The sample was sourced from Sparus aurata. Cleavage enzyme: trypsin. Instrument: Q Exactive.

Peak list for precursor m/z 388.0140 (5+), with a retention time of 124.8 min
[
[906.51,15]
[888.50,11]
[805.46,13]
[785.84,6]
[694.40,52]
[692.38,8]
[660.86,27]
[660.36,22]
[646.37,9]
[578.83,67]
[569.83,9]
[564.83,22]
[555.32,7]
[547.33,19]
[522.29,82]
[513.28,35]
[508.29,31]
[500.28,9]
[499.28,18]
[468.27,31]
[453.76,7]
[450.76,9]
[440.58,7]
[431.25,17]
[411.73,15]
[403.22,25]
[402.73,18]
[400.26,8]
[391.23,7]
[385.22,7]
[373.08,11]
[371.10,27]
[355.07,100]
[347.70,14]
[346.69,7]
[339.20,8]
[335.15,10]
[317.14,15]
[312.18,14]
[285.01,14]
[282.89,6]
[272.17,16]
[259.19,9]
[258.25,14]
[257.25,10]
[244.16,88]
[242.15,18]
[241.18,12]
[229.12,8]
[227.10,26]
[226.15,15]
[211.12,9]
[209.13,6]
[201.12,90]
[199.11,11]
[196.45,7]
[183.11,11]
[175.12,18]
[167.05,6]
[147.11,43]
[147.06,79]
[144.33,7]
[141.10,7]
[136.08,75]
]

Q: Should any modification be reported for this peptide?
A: No reportable modification.

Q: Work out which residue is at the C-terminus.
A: K (lysine).

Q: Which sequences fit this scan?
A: IRDIGHITHLYPEFPK
Probability correct: 99%

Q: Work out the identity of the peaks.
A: 136.08 Y immonium, 147.11 y1, 226.15 y2-H2O, 244.16 y2, 346.69 b6 2+, 385.22 b3, 391.23 y3, 440.58 b11 3+, 453.76 b8 2+, 513.28 b9-H2O 2+, 522.29 b9 2+, 555.32 b5, 569.83 b10-H2O 2+, 578.83 b10 2+, 660.36 b11 2+, 660.86 b11 2+ iso1, 692.38 b6, 805.46 b7, 888.50 b8-H2O, 906.51 b8

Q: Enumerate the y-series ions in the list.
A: y1, y2 and y3.